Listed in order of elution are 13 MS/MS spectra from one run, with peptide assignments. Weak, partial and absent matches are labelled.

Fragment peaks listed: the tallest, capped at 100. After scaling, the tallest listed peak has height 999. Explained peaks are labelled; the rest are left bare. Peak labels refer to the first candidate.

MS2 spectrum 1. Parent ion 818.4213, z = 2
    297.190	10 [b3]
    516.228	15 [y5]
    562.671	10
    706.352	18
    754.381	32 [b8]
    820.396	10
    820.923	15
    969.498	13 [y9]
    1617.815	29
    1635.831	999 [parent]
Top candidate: KPAPGDTSPIRPPSSE
Estimated probability: 85%
Runners-up: -

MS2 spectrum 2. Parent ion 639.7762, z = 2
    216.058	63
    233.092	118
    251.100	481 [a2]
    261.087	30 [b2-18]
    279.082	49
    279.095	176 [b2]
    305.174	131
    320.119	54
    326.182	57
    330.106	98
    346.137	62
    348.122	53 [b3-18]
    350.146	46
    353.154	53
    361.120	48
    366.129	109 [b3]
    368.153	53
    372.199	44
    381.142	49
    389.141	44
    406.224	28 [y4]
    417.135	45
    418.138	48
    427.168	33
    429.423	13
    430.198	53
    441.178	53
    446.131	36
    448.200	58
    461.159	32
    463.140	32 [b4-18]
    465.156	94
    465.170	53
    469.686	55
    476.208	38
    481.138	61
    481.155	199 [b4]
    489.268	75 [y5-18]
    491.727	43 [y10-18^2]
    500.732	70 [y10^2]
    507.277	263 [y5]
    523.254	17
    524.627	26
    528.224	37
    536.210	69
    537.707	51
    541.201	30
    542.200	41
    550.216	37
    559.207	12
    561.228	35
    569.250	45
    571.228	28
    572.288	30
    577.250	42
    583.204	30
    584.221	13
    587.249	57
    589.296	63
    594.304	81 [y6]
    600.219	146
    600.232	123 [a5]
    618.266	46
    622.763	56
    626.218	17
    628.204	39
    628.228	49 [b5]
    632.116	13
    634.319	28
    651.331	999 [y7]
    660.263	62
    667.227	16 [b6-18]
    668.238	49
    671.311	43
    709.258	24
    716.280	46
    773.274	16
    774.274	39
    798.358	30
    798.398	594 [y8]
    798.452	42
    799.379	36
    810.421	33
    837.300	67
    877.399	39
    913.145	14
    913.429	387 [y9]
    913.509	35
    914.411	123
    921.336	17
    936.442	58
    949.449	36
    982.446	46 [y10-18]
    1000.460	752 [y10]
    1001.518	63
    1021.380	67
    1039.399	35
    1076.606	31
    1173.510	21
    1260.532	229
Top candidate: DYSDFGSTTTGK
Estimated probability: 99%
Runners-up: -

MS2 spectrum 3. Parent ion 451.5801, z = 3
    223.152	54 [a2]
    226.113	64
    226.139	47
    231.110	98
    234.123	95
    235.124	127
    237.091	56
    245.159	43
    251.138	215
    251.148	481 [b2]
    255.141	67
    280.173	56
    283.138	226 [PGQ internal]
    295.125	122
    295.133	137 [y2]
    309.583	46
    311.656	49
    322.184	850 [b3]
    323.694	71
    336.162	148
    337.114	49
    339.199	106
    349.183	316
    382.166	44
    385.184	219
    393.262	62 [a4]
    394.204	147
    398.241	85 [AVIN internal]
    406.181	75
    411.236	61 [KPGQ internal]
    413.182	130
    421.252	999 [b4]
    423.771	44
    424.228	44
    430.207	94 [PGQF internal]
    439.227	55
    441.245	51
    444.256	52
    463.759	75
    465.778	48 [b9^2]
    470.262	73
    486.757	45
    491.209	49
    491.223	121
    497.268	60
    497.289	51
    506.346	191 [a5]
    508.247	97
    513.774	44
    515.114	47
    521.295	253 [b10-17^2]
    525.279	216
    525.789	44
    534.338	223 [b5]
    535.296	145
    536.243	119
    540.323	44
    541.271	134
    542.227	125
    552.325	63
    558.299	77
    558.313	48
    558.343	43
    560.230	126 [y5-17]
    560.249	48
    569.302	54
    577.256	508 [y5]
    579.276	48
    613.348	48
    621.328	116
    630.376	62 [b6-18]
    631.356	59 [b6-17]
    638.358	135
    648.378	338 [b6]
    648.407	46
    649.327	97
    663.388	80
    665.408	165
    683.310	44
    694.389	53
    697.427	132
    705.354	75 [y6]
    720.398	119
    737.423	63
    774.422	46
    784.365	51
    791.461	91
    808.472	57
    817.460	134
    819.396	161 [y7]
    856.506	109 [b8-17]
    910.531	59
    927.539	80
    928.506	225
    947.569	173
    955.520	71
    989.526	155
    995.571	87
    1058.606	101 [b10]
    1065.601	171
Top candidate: LHAVINKPGQFE
Estimated probability: 99%
Runners-up: -

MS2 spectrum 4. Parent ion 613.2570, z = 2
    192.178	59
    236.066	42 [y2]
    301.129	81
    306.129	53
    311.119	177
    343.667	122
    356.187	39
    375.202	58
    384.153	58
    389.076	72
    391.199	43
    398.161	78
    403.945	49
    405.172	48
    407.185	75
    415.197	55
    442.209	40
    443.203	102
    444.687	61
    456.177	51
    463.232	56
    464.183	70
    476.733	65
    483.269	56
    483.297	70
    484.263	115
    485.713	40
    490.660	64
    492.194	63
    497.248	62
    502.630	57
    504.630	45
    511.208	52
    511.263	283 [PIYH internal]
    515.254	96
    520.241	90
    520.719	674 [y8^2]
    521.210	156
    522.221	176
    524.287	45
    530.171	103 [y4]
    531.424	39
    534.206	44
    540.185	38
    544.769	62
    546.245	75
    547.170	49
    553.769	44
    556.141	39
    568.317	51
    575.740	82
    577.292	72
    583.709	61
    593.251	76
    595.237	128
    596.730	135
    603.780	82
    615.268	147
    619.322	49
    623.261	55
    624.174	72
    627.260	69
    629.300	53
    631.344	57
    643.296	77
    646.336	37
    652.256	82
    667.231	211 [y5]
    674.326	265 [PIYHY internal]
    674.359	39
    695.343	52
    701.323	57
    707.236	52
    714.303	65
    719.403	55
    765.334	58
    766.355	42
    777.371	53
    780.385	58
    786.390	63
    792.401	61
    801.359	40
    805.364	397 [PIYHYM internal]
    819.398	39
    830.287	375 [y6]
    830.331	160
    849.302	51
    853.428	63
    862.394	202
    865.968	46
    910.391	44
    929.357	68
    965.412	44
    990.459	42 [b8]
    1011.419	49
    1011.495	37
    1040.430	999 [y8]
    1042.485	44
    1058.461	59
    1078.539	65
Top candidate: GQPIYHYMGC(+57.02)
Estimated probability: 98%
Runners-up: -

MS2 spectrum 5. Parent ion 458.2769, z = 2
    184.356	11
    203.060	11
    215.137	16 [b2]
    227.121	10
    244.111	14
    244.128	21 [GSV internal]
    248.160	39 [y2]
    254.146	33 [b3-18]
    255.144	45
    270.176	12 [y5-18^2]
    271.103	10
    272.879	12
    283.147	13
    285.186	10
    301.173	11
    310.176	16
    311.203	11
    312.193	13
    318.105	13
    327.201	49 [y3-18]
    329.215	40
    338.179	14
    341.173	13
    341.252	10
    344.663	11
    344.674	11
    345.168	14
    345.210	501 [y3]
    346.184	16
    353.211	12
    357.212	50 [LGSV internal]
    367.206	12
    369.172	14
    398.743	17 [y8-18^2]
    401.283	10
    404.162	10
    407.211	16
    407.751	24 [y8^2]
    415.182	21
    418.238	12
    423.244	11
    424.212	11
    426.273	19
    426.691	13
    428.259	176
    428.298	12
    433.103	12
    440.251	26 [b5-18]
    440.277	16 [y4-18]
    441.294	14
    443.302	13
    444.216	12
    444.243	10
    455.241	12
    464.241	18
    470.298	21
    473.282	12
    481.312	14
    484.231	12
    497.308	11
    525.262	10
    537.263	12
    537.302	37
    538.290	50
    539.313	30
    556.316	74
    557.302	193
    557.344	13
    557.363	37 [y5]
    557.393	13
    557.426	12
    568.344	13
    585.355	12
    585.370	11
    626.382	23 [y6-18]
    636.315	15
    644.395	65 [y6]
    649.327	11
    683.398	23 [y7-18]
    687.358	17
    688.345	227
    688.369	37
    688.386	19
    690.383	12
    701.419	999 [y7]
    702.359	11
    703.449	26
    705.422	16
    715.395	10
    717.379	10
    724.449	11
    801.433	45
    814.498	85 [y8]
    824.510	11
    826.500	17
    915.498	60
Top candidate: TLGSVLPTK
Estimated probability: 99%
Runners-up: -

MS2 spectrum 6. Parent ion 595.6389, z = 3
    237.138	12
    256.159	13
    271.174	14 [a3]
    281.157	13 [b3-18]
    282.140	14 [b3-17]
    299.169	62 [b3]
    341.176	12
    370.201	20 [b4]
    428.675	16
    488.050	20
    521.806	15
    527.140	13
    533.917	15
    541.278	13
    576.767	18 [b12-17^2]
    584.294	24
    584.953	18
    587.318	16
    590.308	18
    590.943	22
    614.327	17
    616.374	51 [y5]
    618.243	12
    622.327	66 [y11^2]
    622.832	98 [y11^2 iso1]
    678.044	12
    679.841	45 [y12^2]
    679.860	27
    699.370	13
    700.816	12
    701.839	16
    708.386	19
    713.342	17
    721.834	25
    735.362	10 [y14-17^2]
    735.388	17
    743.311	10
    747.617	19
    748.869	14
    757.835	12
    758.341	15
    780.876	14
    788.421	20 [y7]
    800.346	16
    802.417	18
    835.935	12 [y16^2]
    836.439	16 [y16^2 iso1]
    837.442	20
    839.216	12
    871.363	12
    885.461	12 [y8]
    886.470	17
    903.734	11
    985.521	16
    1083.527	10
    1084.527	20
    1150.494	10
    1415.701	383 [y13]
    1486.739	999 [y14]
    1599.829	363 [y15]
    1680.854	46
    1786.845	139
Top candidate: NAIAGDAMRPGDVLQTR
Estimated probability: 99%
Runners-up: -

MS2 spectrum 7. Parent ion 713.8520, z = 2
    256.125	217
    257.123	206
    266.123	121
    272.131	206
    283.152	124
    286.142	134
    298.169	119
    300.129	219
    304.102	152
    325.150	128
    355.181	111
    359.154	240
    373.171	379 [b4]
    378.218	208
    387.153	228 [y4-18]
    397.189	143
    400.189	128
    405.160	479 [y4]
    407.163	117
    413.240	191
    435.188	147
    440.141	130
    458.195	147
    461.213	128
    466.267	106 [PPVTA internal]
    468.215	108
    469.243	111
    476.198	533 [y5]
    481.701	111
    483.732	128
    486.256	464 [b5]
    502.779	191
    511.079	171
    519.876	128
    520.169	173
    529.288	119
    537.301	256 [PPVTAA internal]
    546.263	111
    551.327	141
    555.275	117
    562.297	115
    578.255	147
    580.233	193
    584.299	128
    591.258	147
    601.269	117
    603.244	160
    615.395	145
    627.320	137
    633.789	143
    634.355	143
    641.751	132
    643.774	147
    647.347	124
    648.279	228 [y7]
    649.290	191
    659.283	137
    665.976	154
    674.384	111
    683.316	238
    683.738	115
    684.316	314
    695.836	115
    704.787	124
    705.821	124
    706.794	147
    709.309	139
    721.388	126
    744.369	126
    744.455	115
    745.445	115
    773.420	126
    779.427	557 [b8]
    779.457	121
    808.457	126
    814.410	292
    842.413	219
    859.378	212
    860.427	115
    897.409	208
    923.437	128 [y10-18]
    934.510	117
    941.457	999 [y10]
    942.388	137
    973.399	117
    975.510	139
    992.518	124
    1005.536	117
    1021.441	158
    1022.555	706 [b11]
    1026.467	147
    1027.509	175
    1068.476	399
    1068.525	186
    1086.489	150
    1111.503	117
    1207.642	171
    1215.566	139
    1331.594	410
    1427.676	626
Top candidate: TGVDLPPVTAAPSSD
Estimated probability: 80%
Runners-up: -

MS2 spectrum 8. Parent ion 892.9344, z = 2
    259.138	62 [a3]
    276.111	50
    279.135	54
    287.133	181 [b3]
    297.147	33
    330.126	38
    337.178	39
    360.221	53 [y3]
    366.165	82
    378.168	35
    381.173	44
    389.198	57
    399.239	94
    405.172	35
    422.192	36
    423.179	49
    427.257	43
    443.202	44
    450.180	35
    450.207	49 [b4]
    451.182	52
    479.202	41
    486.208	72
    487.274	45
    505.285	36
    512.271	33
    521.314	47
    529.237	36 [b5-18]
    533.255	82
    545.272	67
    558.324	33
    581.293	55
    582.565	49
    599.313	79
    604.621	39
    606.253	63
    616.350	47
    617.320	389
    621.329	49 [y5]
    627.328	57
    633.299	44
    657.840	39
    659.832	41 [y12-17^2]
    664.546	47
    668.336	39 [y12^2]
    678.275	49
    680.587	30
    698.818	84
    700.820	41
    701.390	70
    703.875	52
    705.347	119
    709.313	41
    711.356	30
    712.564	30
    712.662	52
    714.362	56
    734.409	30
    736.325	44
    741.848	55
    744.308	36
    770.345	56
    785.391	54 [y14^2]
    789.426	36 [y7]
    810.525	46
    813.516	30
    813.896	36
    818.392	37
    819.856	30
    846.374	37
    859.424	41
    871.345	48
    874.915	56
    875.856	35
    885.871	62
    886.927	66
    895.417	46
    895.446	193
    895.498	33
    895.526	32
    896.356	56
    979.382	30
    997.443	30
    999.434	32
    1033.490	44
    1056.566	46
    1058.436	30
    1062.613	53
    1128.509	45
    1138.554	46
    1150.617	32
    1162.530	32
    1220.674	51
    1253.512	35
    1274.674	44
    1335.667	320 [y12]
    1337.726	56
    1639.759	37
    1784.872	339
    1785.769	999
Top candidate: TNAYPTFSNPANFNVK
Estimated probability: 30%
Runners-up: -

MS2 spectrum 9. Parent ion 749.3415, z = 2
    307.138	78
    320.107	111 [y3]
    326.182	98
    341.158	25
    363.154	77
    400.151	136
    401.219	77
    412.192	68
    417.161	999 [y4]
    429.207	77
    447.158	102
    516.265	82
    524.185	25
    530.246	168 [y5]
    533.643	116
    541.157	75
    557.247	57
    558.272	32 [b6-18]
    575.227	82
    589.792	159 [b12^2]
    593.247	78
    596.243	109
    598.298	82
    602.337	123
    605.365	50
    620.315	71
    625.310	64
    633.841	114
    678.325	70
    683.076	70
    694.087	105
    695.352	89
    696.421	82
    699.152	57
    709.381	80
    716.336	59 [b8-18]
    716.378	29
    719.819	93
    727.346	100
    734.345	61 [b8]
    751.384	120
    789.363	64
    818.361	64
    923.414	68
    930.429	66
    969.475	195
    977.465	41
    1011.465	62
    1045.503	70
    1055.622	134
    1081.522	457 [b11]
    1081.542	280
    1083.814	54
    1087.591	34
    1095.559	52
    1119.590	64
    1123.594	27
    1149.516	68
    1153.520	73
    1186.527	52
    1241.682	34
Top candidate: KGDGFASASFLPDGE
Estimated probability: 70%
Runners-up: -

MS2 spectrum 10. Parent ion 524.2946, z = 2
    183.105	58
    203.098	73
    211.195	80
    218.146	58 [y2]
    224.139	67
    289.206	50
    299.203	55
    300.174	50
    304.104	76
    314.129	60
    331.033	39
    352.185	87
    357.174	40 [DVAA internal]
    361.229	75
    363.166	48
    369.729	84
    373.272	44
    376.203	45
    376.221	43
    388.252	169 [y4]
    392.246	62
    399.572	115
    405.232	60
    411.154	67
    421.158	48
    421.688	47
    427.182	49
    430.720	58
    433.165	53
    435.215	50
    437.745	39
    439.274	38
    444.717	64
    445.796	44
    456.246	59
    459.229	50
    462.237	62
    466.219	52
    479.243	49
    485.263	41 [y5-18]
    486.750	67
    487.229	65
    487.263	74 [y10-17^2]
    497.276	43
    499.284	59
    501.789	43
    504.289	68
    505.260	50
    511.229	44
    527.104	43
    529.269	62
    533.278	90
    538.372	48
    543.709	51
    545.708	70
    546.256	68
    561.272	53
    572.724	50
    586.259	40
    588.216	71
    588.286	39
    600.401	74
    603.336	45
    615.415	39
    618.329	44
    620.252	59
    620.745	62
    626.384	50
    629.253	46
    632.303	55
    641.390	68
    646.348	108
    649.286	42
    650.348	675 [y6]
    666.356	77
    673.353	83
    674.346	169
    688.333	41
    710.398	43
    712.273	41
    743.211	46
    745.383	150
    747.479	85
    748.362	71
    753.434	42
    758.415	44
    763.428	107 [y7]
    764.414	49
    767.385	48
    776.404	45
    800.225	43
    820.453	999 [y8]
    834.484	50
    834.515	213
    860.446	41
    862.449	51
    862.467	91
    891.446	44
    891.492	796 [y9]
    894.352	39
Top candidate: GVAGLFDVAAK
Estimated probability: 99%
Runners-up: -

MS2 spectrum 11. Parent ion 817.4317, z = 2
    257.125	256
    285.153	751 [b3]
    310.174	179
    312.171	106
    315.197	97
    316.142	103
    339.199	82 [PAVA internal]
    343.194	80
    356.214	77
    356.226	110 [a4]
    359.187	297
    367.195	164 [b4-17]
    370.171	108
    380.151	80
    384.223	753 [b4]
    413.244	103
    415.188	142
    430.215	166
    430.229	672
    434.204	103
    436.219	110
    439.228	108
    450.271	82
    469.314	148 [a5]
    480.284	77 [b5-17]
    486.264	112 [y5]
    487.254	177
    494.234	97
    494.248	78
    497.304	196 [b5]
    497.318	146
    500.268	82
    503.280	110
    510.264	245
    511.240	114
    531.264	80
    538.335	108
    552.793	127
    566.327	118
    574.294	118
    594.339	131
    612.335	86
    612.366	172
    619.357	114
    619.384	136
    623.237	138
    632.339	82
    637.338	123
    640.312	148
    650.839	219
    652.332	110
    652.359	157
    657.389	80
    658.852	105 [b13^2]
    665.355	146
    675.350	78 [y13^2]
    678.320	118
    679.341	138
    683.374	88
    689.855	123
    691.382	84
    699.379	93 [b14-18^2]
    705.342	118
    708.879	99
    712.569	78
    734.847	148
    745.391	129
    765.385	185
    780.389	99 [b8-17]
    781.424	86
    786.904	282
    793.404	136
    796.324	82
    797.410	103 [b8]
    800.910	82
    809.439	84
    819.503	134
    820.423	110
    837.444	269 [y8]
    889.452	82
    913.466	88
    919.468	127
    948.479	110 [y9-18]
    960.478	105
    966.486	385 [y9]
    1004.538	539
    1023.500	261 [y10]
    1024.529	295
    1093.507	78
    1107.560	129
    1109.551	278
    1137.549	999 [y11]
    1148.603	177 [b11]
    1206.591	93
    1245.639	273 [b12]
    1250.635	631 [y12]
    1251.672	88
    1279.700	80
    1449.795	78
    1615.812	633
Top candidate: GLNVLNGELTHPAVAE
Estimated probability: 99%
Runners-up: -

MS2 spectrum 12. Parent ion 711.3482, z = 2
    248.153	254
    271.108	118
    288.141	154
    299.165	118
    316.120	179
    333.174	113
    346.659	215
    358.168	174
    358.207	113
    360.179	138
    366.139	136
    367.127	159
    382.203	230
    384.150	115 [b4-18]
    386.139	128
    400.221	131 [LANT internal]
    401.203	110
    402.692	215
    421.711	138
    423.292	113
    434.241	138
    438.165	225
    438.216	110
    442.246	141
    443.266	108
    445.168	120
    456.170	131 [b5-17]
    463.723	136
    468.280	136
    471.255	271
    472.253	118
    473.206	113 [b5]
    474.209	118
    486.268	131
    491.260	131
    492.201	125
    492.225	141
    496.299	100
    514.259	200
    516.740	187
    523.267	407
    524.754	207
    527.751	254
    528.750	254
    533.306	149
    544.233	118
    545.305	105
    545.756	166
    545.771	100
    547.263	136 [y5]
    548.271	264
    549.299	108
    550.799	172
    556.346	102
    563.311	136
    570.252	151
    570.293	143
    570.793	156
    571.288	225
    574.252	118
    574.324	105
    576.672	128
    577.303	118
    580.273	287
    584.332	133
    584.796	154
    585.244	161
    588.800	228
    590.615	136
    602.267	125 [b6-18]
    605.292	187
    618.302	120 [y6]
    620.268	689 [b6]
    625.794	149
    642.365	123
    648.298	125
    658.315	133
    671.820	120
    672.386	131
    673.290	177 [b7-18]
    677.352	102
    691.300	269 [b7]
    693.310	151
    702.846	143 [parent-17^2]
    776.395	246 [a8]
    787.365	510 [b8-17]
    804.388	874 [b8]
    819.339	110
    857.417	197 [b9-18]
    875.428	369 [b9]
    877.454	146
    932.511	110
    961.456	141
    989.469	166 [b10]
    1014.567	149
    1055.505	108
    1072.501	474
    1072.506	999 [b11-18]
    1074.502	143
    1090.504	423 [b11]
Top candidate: QADSAFALANTIAE
Estimated probability: 99%
Runners-up: -

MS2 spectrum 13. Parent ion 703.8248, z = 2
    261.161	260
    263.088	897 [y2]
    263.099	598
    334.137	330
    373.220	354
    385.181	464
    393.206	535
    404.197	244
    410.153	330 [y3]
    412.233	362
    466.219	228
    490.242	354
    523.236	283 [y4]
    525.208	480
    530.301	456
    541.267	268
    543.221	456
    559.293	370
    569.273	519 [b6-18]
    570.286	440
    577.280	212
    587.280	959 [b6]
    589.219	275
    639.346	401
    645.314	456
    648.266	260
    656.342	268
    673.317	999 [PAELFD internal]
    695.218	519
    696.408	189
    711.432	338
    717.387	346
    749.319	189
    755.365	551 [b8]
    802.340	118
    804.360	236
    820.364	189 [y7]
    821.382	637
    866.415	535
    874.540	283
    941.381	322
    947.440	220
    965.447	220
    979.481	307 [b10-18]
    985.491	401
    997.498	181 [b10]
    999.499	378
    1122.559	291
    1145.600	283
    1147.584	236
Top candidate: VGEGPFPAELFDE
Estimated probability: 85%
Runners-up: -

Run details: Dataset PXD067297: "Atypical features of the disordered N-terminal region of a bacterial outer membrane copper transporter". Organism(s): Caulobacter vibrioides NA1000. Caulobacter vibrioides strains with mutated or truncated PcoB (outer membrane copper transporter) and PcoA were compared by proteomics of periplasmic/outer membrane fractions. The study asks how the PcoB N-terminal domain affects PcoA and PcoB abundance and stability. Cleaved with trypsin. The measurements were made on timsTOF Pro.